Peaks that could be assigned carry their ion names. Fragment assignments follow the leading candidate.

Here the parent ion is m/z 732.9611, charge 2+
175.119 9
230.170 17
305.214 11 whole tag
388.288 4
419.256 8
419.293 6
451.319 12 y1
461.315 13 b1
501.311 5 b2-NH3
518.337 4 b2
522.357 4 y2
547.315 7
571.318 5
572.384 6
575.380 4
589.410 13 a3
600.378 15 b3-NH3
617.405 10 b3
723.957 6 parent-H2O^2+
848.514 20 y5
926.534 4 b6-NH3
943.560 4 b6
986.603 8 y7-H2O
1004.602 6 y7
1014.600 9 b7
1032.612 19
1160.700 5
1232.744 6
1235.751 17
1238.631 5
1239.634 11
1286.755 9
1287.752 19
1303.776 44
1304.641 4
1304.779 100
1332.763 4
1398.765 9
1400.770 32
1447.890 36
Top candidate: [TMTpro]-RGVPTQAK[TMTpro]
Confidence: 98%
Chemical formula: C52[13C]14H115N15[15N]4O17 | Precursor mass error: +0.5 ppm | Backbone bonds with an ion: 5 of 7 | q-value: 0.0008 | Order not fixed by the main ion series: P4-Q6

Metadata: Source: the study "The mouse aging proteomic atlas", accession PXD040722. The sample comes from Mus musculus. Recorded for this sample: strain: C57BL/6J; genotype: wild type; mixed in run: ages 6, 15, 24 and 30 months. Digestion: trypsin. Instrument for these spectra: Orbitrap Fusion Lumos.